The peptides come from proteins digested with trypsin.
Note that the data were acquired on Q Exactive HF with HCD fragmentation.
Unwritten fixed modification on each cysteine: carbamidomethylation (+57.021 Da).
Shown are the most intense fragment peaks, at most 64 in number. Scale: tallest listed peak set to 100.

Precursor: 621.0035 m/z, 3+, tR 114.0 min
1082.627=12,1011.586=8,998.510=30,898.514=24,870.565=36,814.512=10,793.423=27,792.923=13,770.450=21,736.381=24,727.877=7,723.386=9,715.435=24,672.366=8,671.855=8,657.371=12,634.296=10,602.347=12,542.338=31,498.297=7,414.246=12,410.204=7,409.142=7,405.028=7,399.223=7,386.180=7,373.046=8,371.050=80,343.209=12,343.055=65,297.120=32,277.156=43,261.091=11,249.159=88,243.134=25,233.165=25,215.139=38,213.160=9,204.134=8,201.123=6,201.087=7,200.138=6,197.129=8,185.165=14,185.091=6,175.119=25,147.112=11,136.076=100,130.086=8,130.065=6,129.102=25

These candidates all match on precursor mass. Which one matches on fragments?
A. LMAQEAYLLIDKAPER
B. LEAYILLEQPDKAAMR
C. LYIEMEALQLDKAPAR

C, peptide LYIEMEALQLDKAPAR.

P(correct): 99%
Identified fragments: {"136.076": "Y immonium", "249.159": "a2+", "277.156": "b2+", "215.139": "internal IE-CO", "542.338": "y5+", "175.119": "y1+", "243.134": "internal IE", "736.381": "y13++", "898.514": "y8+", "770.450": "y7+", "792.923": "y14++", "343.209": "y3+", "657.371": "y6+", "1082.627": "y10+", "414.246": "y4+", "261.091": "internal EM", "671.855": "y12++", "1011.586": "y9+", "727.877": "y13-NH3++", "201.087": "internal EA", "200.138": "internal KA"}